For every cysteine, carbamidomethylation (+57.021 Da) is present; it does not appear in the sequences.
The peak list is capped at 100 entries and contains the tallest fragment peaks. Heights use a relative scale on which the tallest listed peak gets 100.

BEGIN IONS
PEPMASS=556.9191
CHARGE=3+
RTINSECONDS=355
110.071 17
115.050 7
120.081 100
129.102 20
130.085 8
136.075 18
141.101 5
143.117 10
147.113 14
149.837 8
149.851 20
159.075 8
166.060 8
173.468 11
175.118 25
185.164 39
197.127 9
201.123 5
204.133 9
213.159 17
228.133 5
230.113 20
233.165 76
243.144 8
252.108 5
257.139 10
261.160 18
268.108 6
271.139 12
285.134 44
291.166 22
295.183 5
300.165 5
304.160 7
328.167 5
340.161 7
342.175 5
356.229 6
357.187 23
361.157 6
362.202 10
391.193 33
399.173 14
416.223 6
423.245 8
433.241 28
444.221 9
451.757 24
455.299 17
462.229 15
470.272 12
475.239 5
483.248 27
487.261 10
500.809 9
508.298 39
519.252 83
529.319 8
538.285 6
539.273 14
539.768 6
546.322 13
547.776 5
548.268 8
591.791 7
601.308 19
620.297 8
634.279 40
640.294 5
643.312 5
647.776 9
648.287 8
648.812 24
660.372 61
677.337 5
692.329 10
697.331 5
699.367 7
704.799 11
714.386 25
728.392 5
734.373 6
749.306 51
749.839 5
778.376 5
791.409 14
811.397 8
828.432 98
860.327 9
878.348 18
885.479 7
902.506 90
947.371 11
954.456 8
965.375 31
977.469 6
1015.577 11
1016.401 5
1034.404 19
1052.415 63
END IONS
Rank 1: FLNK(gg)SSEDDGASER
ID confidence: 0.99
Modifications: a diglycine remnant of ubiquitin on K4
Molecular formula: C67H105N21O29
Calculated monoisotopic mass: 1667.7387 Da
Precursor error: -1.9 ppm
Share of listed intensity explained: 38%
Protein match: E3 ubiquitin-protein ligase AMFR (Amfr, Q9R049)
Residues: 597-610
Species: Mus musculus
Identified fragments: 175.118 y1, 304.160 y2, 391.193 y3, 462.229 y4, 519.252 y5, 634.279 y6, 749.306 y7, 878.348 y8, 965.375 y9, 1052.415 y10, 647.776 y11^2, 704.799 y12^2, 261.160 b2, 791.409 b6, 444.221 y4-H2O, 860.327 y8-H2O, 947.371 y9-H2O, 1034.404 y10-H2O, 357.187 b3-H2O, 300.165 b4-H2O^2, 233.165 a2, 470.272 int LNK(gg), 120.081 imm F

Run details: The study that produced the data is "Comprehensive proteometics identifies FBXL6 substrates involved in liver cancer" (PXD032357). In terms of species, the sample is from Mus musculus. Recorded for this sample: material: liver tissue; health: tumour-adjacent tissue. The digestion used trypsin. Instrument used: Orbitrap Fusion. Fragmentation used: HCD.